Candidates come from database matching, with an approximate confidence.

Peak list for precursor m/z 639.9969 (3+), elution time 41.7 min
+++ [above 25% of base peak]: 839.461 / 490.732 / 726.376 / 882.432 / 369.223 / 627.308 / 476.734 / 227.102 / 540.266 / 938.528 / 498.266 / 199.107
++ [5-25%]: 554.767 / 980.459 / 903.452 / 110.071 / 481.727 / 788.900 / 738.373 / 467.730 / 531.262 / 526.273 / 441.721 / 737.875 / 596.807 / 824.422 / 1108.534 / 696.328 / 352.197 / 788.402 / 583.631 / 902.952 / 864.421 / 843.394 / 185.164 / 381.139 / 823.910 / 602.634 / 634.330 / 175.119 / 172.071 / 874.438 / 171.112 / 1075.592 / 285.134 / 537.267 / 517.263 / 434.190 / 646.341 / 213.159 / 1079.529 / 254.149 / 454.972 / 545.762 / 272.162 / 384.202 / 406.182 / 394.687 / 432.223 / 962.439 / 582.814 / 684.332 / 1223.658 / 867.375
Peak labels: y1+ +R (175.119) | y3+ +PP (369.223) | y4+ +E (498.266) | y5+ +E (627.308) | y6+ +V (726.376) | y7+ +I (839.461) | y8+ +V (938.528) | y9+ +H (1075.592) | y12++ +HDF (737.875) | y13++ +T (788.402) | y15++ +TA (874.438) | y16++ +G (902.952) | b2+ +LG (171.112) | b3+ +T (272.162) | b7+ (696.328) | b8+ +F (843.394) | b9+ +H (980.459) | b9++ (490.732) | b10+ +V (1079.529) | b10++ (540.266) | b11++ +I (596.807) | b12++ +V (646.341) | b15++ +EEP (823.910) | y3-NH3+ (352.197) | b3-H2O+ (254.149) | b9-H2O+ (962.439) | b9-H2O++ (481.727) | b10-H2O++ (531.262) | int VI-CO (185.164) | int EP-CO (199.107) | int VI (213.159) | int EP (227.102) | int FH (285.134) | int FHV (384.202) | imm. H (110.071) | y12++ isotope (738.373) | y13++ isotope (788.900) | y16++ isotope (903.452)
Best candidate: LGTATHDFHVIVEEPPR (prob. 99%)
Modified residues: none
Protein match: Neural cell adhesion molecule L1-like protein (CHL1, O00533)

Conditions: The sample comes from Homo sapiens. The data were collected using HCD fragmentation.